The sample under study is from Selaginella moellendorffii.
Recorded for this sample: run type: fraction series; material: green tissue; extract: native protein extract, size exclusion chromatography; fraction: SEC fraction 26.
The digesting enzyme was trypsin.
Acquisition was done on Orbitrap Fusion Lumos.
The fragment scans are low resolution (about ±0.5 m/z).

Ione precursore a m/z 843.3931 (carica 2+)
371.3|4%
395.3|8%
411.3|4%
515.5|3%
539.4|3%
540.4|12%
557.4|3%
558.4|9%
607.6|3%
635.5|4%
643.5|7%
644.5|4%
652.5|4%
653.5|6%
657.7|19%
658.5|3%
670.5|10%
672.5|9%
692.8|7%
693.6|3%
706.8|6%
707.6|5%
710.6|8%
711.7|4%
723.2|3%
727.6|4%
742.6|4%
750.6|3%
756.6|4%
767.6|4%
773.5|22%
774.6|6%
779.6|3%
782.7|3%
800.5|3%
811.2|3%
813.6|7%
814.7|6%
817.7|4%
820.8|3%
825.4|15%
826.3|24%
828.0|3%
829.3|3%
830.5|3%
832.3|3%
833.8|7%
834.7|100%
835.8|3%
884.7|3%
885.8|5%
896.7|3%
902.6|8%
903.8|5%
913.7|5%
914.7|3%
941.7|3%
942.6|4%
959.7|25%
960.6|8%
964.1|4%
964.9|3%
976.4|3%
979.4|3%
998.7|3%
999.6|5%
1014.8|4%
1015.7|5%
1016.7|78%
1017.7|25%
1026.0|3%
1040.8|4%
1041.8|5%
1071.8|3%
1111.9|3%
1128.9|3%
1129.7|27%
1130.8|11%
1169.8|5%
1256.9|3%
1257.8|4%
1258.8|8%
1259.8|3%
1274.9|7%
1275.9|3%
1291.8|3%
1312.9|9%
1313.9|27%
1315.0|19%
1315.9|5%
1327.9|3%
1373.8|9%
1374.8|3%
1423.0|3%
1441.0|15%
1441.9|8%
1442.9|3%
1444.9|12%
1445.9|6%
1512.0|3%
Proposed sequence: QLADELGGETNYGYR
Reliability: secure
PTMs: none
Elemental formula: C72H108N20O27
Mass error: +1.4 ppm
Bond coverage: 12 of 14
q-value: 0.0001
Residues whose order the peaks leave open: Q1-L2, G13-Y14
Peak labels: {"395.3": "y3", "539.4": "b5-H2O", "540.4": "b5-NH3 or y4-H2O", "557.4": "b5", "558.4": "y4", "652.5": "b6-H2O", "653.5": "b6-NH3", "670.5": "b6", "672.5": "y5", "710.6": "b7-NH3", "711.7": "b7-NH3 13C", "727.6": "b7", "767.6": "b8-NH3", "773.5": "y6", "774.6": "y6 13C", "834.7": "p-H2O++", "896.7": "b9-NH3", "902.6": "y7", "903.8": "y7 13C", "913.7": "b9", "914.7": "b9 13C", "941.7": "y8-H2O", "942.6": "y8-NH3", "959.7": "y8", "960.6": "y8 13C", "998.7": "y9-H2O", "999.6": "y9-NH3", "1014.8": "b10", "1016.7": "y9", "1017.7": "y9 13C", "1128.9": "b11", "1129.7": "y10", "1130.8": "y10 13C", "1258.8": "y11", "1259.8": "y11 13C", "1291.8": "b12", "1373.8": "y12", "1374.8": "y12 13C", "1444.9": "y13", "1445.9": "y13 13C", "1512.0": "b14"}